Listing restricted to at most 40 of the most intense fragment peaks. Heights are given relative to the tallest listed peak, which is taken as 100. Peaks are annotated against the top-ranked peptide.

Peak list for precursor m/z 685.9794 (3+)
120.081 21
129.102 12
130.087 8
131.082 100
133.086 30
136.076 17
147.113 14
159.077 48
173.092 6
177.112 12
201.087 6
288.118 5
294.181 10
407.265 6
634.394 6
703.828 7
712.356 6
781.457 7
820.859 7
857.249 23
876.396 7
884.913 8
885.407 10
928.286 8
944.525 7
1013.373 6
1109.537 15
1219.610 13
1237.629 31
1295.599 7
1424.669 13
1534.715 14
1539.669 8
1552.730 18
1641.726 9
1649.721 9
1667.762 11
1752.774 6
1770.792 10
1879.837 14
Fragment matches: y1 (147.113) | y2 (294.181) | y3 (407.265) | y5 (634.394) | y6 (781.457) | y7 (944.525) | y12 2+ (712.356) | y13 (1552.730) | y14 (1667.762) | y15 2+ (884.913) | b2 (159.077) | b3 (288.118) | b8 (857.249) | b9 (928.286) | y1-H2O (129.102) | y1-NH3 (130.087) | y13-H2O (1534.715) | y15-NH3 2+ (876.396) | y16-H2O (1879.837) | a2 (131.082) | int(AE-CO) (173.092) | int(AE) (201.087) | F immonium (120.081) | Y immonium (136.076) | y15 2+ isotope (885.407)
Likeliest peptide: SAETDEADALAYFVQLFK and a calcium ion in place of two protons (+37.947 Da), position not fixed by the fragments, 0.90

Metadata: The study's record names Spodoptera frugiperda and Trichoplusia ni. Recorded for this sample: strain: Sf21; material: cells; extract: tryptic peptides, high pH reversed-phase prefractionated; method: MaxQuant Andromeda peak list, HCD FTMS. The peptides result from digestion with trypsin. The peak lists were processed by MaxQuant, which moves fragments of known charge to their 1+ m/z.